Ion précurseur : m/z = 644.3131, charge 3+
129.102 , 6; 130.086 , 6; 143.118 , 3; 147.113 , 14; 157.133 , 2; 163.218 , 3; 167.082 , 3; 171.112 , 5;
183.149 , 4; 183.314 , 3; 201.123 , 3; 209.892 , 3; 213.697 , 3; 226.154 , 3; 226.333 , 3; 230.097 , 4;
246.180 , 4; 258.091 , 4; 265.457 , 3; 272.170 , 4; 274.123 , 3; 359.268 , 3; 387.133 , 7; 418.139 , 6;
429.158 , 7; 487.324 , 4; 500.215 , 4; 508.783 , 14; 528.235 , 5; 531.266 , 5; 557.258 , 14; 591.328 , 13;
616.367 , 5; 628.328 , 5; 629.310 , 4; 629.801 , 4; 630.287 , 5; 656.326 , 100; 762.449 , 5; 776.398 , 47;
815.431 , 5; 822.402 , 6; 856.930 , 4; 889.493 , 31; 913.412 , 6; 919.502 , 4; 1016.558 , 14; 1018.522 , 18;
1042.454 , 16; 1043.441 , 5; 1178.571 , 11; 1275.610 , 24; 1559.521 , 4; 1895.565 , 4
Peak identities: y1 147.113, y2 246.180, y3 359.268, y4 487.324, y5 616.367, y6 776.398, y7 889.493, y8 1018.522, y10 1275.610, b2 226.154, b5 557.258, b6 656.326, b8 913.412, b9 1042.454, y1-18 129.102, y1-17 130.086, y10-18^2 629.310, y10-17^2 629.801, a6 628.328, PC(cam)-28 internal 230.097, PC(cam) internal 258.091, LC(cam) internal 274.123, PC(cam)E internal 387.133, C(cam)EQ internal 418.139, PC(cam)EL internal 500.215
Hits:
- KPTDDVPC(cam)ELC(cam)EQLVK, probability 99%
Modified residues: carbamidomethylation on C8 and carbamidomethylation on C11
Precursor error: -0.1 ppm
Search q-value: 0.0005
Observed mass: 1929.917 Da
Specificity: one end was not made by the enzyme

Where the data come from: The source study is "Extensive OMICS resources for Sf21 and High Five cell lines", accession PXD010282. Species in the dataset: Spodoptera frugiperda and Trichoplusia ni. Sample details: strain: High Five; material: cells; extract: tryptic peptides, high pH reversed-phase prefractionated; method: MaxQuant Andromeda peak list, HCD FTMS. Digestion was done with trypsin. Fragment peaks have been charge-reduced to 1+ wherever their charge could be determined.